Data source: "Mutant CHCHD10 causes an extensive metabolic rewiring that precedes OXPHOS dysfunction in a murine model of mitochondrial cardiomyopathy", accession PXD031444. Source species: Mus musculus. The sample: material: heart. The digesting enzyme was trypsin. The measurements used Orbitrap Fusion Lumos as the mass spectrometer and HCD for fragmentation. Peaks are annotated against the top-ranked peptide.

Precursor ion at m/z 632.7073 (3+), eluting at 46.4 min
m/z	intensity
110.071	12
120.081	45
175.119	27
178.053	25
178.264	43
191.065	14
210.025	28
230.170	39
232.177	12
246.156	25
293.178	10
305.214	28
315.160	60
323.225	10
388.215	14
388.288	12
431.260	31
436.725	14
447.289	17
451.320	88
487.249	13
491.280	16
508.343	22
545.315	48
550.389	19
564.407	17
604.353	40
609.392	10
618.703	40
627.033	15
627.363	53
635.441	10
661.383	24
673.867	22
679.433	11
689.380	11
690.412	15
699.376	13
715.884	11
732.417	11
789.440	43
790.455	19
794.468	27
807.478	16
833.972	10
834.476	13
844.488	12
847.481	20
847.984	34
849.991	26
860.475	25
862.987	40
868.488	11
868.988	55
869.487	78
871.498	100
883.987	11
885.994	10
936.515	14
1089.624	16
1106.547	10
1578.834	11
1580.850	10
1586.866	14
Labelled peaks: 451.320 (y1 +K(tmtpro)); 550.389 (y2 +V); 679.433 (y3 +E); 323.225 (b3(2+) +(tmtpro)-LRA); 431.260 (b5(2+) +TD); 1089.624 (b7 +LD); 545.315 (b7(2+)); 673.867 (b9(2+) +QE); 844.488 (b5-17); 627.033 (precursor-17(3+)); 305.214 (tag ion)
ID: (tmtpro)-LRATDLDQEVK(tmtpro) (confident, 99%)
Modifications: a TMTpro tag on the N-terminus and a TMTpro tag on K11
Monoisotopic mass: 1895.0973 Da
Precursor error: +1.4 ppm
Matched intensity: 19%
Bonds covered: 6 of 10
Measured neutral mass: 1895.100 Da
Order taken from the database: L1-A3, T4-D5, L6-D7